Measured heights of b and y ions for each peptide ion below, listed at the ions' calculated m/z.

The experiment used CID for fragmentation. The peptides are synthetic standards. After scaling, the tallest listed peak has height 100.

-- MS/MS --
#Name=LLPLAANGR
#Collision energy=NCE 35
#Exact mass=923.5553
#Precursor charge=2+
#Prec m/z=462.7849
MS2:
Masse 175.119 Int. 1 "y1"
Masse 209.114 Int. 1 "y4²⁺"
Masse 227.175 Int. 7 "b2"
Masse 232.140 Int. 1 "y2"
Masse 244.632 Int. 1 "y5²⁺"
Masse 301.174 Int. 1 "y6²⁺"
Masse 324.228 Int. 1 "b3"
Masse 346.183 Int. 1 "y3"
Masse 349.701 Int. 100 "y7²⁺"
Masse 406.243 Int. 1 "y8²⁺"
Masse 417.220 Int. 3 "y4"
Masse 437.312 Int. 1 "b4"
Masse 488.258 Int. 5 "y5"
Masse 508.349 Int. 3 "b5"
Masse 579.386 Int. 1 "b6"
Masse 601.342 Int. 1 "y6"
Masse 693.429 Int. 1 "b7"
Masse 698.394 Int. 22 "y7"
Masse 750.451 Int. 1 "b8"
Masse 811.478 Int. 1 "y8"

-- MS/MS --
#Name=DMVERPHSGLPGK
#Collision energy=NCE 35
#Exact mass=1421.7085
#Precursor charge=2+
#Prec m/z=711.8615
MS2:
Masse 204.134 Int. 1 "y2"
Masse 247.075 Int. 2 "b2"
Masse 301.187 Int. 44 "y3"
Masse 346.143 Int. 1 "b3"
Masse 348.195 Int. 1 "y7²⁺"
Masse 396.722 Int. 1 "y8²⁺"
Masse 414.271 Int. 2 "y4"
Masse 433.203 Int. 1 "b7²⁺"
Masse 471.293 Int. 4 "y5"
Masse 474.772 Int. 8 "y9²⁺"
Masse 475.186 Int. 8 "b4"
Masse 476.719 Int. 1 "b8²⁺"
Masse 505.230 Int. 6 "b9²⁺"
Masse 539.294 Int. 4 "y10²⁺"
Masse 558.325 Int. 8 "y6"
Masse 561.772 Int. 16 "b10²⁺"
Masse 588.828 Int. 6 "y11²⁺"
Masse 610.298 Int. 4 "b11²⁺"
Masse 631.287 Int. 17 "b5"
Masse 638.809 Int. 7 "b12²⁺"
Masse 654.348 Int. 50 "y12²⁺"
Masse 695.383 Int. 6 "y7"
Masse 728.340 Int. 1 "b6"
Masse 792.436 Int. 12 "y8"
Masse 865.398 Int. 12 "b7"
Masse 948.537 Int. 6 "y9"
Masse 952.431 Int. 5 "b8"
Masse 1009.452 Int. 5 "b9"
Masse 1077.580 Int. 5 "y10"
Masse 1122.536 Int. 100 "b10"
Masse 1176.648 Int. 1 "y11"
Masse 1219.589 Int. 1 "b11"
Masse 1276.610 Int. 1 "b12"

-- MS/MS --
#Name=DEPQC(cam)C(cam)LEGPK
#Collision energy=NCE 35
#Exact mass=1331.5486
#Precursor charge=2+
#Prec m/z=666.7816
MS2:
Masse 244.166 Int. 1 "y2"
Masse 245.077 Int. 1 "b2"
Masse 272.160 Int. 1 "y5²⁺"
Masse 301.187 Int. 2 "y3"
Masse 342.130 Int. 1 "b3"
Masse 352.176 Int. 1 "y6²⁺"
Masse 430.230 Int. 1 "y4"
Masse 432.191 Int. 1 "y7²⁺"
Masse 470.188 Int. 1 "b4"
Masse 496.220 Int. 1 "y8²⁺"
Masse 543.314 Int. 1 "y5"
Masse 544.747 Int. 100 "y9²⁺"
Masse 609.268 Int. 1 "y10²⁺"
Masse 630.219 Int. 1 "b5"
Masse 703.344 Int. 1 "y6"
Masse 790.249 Int. 1 "b6"
Masse 863.375 Int. 3 "y7"
Masse 903.333 Int. 1 "b7"
Masse 991.434 Int. 1 "y8"
Masse 1032.376 Int. 2 "b8"
Masse 1088.486 Int. 4 "y9"
Masse 1089.398 Int. 1 "b9"
Masse 1186.450 Int. 1 "b10"

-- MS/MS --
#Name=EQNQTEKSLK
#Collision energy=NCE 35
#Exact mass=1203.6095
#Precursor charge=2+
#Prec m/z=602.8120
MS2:
Masse 258.108 Int. 60 "b2"
Masse 260.197 Int. 35 "y2"
Masse 347.229 Int. 71 "y3"
Masse 372.151 Int. 17 "b3"
Masse 417.240 Int. 49 "y7²⁺"
Masse 429.701 Int. 19 "b7²⁺"
Masse 473.217 Int. 27 "b8²⁺"
Masse 474.261 Int. 72 "y8²⁺"
Masse 475.324 Int. 100 "y4"
Masse 500.210 Int. 23 "b4"
Masse 529.759 Int. 91 "b9²⁺"
Masse 705.414 Int. 73 "y6"
Masse 833.473 Int. 33 "y7"
Masse 858.395 Int. 21 "b7"
Masse 945.427 Int. 10 "b8"
Masse 947.516 Int. 77 "y8"
Masse 1058.511 Int. 74 "b9"
Masse 1075.574 Int. 7 "y9"

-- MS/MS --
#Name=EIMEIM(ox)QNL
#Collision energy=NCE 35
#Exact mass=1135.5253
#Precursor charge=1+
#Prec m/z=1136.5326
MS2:
Masse 374.174 Int. 20 "b3"
Masse 374.203 Int. 20 "y3"
Masse 503.217 Int. 34 "b4"
Masse 521.239 Int. 100 "y4"
Masse 616.301 Int. 15 "b5"
Masse 634.323 Int. 31 "y5"
Masse 763.336 Int. 81 "b6"
Masse 763.365 Int. 81 "y6"
Masse 891.395 Int. 66 "b7"
Masse 894.406 Int. 57 "y7"
Masse 1005.438 Int. 81 "b8"
Masse 1007.490 Int. 4 "y8"

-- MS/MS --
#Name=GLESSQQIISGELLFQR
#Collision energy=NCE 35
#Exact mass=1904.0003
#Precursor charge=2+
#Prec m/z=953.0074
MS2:
Masse 300.155 Int. 1 "b3"
Masse 303.178 Int. 9 "y2"
Masse 387.187 Int. 3 "b4"
Masse 450.246 Int. 62 "y3"
Masse 474.219 Int. 2 "b5"
Masse 475.259 Int. 1 "y8²⁺"
Masse 563.330 Int. 44 "y4"
Masse 588.343 Int. 1 "y10²⁺"
Masse 602.278 Int. 5 "b6"
Masse 652.372 Int. 2 "y11²⁺"
Masse 676.414 Int. 57 "y5"
Masse 716.401 Int. 2 "y12²⁺"
Masse 730.337 Int. 11 "b7"
Masse 759.917 Int. 1 "y13²⁺"
Masse 803.433 Int. 9 "y14²⁺"
Masse 805.457 Int. 14 "y6"
Masse 843.421 Int. 37 "b8"
Masse 862.478 Int. 69 "y7"
Masse 867.955 Int. 9 "y15²⁺"
Masse 924.497 Int. 2 "y16²⁺"
Masse 949.510 Int. 2 "y8"
Masse 956.505 Int. 1 "b9"
Masse 1043.537 Int. 28 "b10"
Masse 1062.594 Int. 100 "y9"
Masse 1100.558 Int. 5 "b11"
Masse 1175.678 Int. 38 "y10"
Masse 1229.601 Int. 19 "b12"
Masse 1303.737 Int. 22 "y11"
Masse 1342.685 Int. 23 "b13"
Masse 1431.795 Int. 9 "y12"
Masse 1455.769 Int. 39 "b14"
Masse 1518.828 Int. 4 "y13"
Masse 1602.837 Int. 14 "b15"
Masse 1605.859 Int. 3 "y14"
Masse 1730.896 Int. 6 "b16"
Masse 1734.902 Int. 1 "y15"

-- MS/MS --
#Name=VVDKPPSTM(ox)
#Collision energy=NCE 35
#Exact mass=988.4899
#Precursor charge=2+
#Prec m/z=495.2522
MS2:
Masse 166.053 Int. 8 "y1"
Masse 199.144 Int. 26 "b2"
Masse 267.101 Int. 2 "y2"
Masse 270.163 Int. 1 "b5²⁺"
Masse 314.171 Int. 5 "b3"
Masse 354.133 Int. 1 "y3"
Masse 362.205 Int. 1 "b7²⁺"
Masse 396.184 Int. 1 "y7²⁺"
Masse 412.729 Int. 8 "b8²⁺"
Masse 442.266 Int. 6 "b4"
Masse 445.718 Int. 7 "y8²⁺"
Masse 451.186 Int. 5 "y4"
Masse 539.319 Int. 2 "b5"
Masse 548.238 Int. 11 "y5"
Masse 636.372 Int. 1 "b6"
Masse 676.333 Int. 8 "y6"
Masse 723.404 Int. 1 "b7"
Masse 791.360 Int. 100 "y7"
Masse 824.451 Int. 11 "b8"
Masse 890.429 Int. 3 "y8"

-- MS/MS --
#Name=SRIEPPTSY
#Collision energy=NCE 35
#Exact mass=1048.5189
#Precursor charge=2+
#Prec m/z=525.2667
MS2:
Masse 182.081 Int. 18 "y1"
Masse 244.140 Int. 2 "b2"
Masse 269.113 Int. 28 "y2"
Masse 292.164 Int. 1 "b5²⁺"
Masse 340.690 Int. 2 "b6²⁺"
Masse 357.224 Int. 2 "b3"
Masse 370.161 Int. 1 "y3"
Masse 391.214 Int. 3 "b7²⁺"
Masse 434.730 Int. 35 "b8²⁺"
Masse 467.214 Int. 6 "y4"
Masse 481.751 Int. 1 "y8²⁺"
Masse 486.267 Int. 100 "b4"
Masse 564.266 Int. 90 "y5"
Masse 583.320 Int. 6 "b5"
Masse 680.373 Int. 1 "b6"
Masse 693.309 Int. 1 "y6"
Masse 781.420 Int. 41 "b7"
Masse 806.393 Int. 2 "y7"
Masse 868.452 Int. 37 "b8"
Masse 962.494 Int. 1 "y8"

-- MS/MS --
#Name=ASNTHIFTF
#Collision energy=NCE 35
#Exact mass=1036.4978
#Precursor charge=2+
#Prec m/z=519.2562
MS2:
Masse 159.076 Int. 1 "b2"
Masse 166.086 Int. 37 "y1"
Masse 256.117 Int. 1 "b5²⁺"
Masse 267.134 Int. 75 "y2"
Masse 273.119 Int. 1 "b3"
Masse 332.676 Int. 1 "y5²⁺"
Masse 374.167 Int. 1 "b4"
Masse 383.200 Int. 1 "y6²⁺"
Masse 386.193 Int. 3 "b7²⁺"
Masse 414.202 Int. 14 "y3"
Masse 436.717 Int. 25 "b8²⁺"
Masse 440.222 Int. 5 "y7²⁺"
Masse 483.738 Int. 7 "y8²⁺"
Masse 511.226 Int. 74 "b5"
Masse 527.286 Int. 2 "y4"
Masse 624.310 Int. 22 "b6"
Masse 664.345 Int. 4 "y5"
Masse 765.393 Int. 3 "y6"
Masse 771.378 Int. 100 "b7"
Masse 872.426 Int. 92 "b8"
Masse 879.436 Int. 9 "y7"
Masse 966.468 Int. 1 "y8"

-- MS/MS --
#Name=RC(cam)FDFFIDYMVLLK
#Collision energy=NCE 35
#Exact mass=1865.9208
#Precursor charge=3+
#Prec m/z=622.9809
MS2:
Masse 187.144 Int. 1 "y3²⁺"
Masse 260.197 Int. 12 "y2"
Masse 290.121 Int. 1 "b4²⁺"
Masse 302.199 Int. 2 "y5²⁺"
Masse 317.139 Int. 1 "b2"
Masse 363.655 Int. 4 "b5²⁺"
Masse 373.281 Int. 18 "y3"
Masse 383.730 Int. 4 "y6²⁺"
Masse 437.189 Int. 35 "b6²⁺"
Masse 441.244 Int. 6 "y7²⁺"
Masse 464.207 Int. 2 "b3"
Masse 472.349 Int. 23 "y4"
Masse 493.731 Int. 82 "b7²⁺"
Masse 497.786 Int. 29 "y8²⁺"
Masse 551.245 Int. 33 "b8²⁺"
Masse 571.320 Int. 21 "y9²⁺"
Masse 579.234 Int. 11 "b4"
Masse 603.390 Int. 31 "y5"
Masse 632.776 Int. 20 "b9²⁺"
Masse 644.854 Int. 2 "y10²⁺"
Masse 698.297 Int. 27 "b10²⁺"
Masse 702.368 Int. 2 "y11²⁺"
Masse 726.303 Int. 38 "b5"
Masse 747.831 Int. 57 "b11²⁺"
Masse 766.453 Int. 43 "y6"
Masse 775.902 Int. 2 "y12²⁺"
Masse 804.373 Int. 74 "b12²⁺"
Masse 860.915 Int. 65 "b13²⁺"
Masse 873.371 Int. 90 "b6"
Masse 881.480 Int. 100 "y7"
Masse 986.455 Int. 6 "b7"
Masse 994.564 Int. 27 "y8"
Masse 1101.482 Int. 5 "b8"
Masse 1141.633 Int. 1 "y9"
Masse 1264.546 Int. 1 "b9"
Masse 1395.586 Int. 1 "b10"
Masse 1494.654 Int. 1 "b11"
Masse 1607.739 Int. 1 "b12"